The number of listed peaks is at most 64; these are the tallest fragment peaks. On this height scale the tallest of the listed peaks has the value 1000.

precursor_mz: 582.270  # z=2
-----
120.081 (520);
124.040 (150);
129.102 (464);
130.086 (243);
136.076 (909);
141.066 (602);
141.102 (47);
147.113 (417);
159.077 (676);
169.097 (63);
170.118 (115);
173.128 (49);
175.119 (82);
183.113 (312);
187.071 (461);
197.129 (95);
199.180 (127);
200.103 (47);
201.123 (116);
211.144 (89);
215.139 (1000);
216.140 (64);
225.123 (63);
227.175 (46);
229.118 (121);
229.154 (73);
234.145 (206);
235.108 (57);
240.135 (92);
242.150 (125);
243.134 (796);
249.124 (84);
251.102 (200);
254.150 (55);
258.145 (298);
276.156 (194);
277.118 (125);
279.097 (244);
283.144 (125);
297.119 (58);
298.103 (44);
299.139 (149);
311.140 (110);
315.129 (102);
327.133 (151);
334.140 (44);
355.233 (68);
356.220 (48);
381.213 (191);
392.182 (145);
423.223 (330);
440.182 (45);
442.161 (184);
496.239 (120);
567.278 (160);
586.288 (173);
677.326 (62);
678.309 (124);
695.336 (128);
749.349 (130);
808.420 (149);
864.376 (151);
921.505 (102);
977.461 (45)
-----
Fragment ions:
147.113: y1
276.156: y2
423.223: y3
586.288: y4
749.349: y5
864.376: y6
977.461: y7
187.071: b2
129.102: y1-H2O
130.086: y1-NH3
258.145: y2-H2O
159.077: a2
392.182: internal-LDY
440.182: internal-YFE
442.161: internal-DYY
120.081: F immonium
136.076: Y immonium
Call: GELDYYFEK
ID confidence: highly likely, 90%
Modified residues: none
Backbone bonds with an ion: 7 of 8
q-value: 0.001
Residues whose order the peaks leave open: G1-E2

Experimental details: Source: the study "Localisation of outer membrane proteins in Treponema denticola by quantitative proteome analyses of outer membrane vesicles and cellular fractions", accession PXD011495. The sample was taken from Treponema denticola ATCC 35405. Conditions of this sample: strain: ATCC 35405. Proteins were proteolysed with trypsin. Acquired on Q Exactive.